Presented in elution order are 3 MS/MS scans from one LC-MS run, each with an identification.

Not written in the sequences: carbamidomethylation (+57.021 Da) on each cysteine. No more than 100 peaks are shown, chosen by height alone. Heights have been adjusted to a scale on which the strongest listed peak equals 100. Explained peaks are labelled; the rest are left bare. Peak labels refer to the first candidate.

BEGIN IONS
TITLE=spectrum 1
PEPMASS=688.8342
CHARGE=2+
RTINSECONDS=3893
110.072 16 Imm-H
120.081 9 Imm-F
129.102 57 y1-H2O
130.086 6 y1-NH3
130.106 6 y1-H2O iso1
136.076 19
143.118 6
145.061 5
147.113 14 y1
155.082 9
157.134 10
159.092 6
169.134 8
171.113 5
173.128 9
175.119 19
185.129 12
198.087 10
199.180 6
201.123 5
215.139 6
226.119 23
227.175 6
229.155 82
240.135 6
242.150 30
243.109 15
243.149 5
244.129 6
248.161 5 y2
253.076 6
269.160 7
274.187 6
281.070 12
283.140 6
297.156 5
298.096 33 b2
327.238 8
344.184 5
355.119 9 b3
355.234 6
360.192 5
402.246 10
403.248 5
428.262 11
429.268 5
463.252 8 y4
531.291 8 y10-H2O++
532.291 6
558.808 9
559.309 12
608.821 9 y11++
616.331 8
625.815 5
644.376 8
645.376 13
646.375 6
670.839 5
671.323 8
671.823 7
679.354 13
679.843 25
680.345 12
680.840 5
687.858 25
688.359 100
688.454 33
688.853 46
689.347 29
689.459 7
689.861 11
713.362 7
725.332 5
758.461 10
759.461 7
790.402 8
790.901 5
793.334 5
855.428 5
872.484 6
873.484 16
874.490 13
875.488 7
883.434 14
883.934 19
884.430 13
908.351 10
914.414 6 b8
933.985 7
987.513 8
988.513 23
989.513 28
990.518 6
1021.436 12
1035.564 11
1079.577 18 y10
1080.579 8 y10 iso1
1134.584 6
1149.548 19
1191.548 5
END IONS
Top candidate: CHGFALLDTNTK
ID confidence: 90%
Backbone bonds with an ion: 6 of 11
Source protein: Lethal giant larvae homologue 2 domain-containing protein (NEMVEDRAFT_v1g85009, A7RKR7)
Protein's organism: Nematostella vectensis

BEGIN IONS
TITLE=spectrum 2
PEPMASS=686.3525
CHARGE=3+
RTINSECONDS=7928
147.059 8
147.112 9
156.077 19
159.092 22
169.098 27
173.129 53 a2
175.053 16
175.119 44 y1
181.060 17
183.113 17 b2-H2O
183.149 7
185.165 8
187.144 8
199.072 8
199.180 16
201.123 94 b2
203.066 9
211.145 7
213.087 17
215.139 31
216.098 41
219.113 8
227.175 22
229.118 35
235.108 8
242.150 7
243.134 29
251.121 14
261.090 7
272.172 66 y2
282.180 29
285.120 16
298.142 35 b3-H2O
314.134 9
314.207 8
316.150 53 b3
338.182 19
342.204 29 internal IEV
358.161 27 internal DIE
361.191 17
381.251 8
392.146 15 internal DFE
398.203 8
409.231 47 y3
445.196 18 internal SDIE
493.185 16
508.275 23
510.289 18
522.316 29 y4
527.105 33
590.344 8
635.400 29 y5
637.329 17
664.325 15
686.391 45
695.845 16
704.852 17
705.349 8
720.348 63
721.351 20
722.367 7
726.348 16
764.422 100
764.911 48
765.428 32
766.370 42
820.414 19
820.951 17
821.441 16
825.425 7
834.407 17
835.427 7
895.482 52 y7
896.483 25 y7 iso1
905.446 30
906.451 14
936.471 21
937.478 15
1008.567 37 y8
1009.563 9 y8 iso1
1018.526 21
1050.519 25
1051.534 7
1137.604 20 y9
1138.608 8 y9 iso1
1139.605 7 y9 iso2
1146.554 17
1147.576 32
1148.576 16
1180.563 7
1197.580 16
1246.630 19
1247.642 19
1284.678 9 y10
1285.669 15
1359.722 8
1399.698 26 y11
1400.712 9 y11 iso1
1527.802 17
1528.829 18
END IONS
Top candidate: LSDIEVDFELMEIIHPR via the M+1 peak
ID confidence: 99%
Backbone bonds with an ion: 12 of 16
Source protein: Tudor domain-containing protein (NEMVEDRAFT_v1g246510, A7SP53)
Protein's organism: Nematostella vectensis

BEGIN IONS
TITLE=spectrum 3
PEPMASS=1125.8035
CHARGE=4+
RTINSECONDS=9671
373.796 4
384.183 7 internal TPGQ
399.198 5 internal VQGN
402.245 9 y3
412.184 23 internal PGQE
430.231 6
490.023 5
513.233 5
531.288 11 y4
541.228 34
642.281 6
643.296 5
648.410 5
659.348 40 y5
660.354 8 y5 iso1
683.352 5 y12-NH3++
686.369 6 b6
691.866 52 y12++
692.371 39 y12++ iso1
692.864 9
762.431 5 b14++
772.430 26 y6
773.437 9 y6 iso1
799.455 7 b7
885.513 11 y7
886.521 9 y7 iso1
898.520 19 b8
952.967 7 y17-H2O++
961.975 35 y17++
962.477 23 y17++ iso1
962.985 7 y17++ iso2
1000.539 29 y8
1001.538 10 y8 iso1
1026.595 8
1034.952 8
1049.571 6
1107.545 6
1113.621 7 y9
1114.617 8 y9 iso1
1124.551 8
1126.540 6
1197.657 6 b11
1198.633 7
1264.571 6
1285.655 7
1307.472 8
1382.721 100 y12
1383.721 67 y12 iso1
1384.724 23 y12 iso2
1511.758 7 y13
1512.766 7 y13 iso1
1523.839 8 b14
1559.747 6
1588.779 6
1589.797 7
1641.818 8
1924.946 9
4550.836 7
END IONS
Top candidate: LKSELDIVQGNVQVMSEMLTEMTPGQEEPGDLDLLQELNR via the M+1 peak
ID confidence: 85%
Also possible: something else [15%]
Backbone bonds with an ion: 15 of 39
Source protein: TOM1-like protein 2 (NEMVEDRAFT_v1g100273, A7S0W4)
Protein's organism: Nematostella vectensis

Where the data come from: This one is from Nematostella vectensis. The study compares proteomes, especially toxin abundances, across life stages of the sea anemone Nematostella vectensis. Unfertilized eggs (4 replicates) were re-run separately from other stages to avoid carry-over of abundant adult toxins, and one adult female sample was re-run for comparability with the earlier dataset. Proteolysis: trypsin. Spectra were acquired by HCD fragmentation; the instrument was Q Exactive.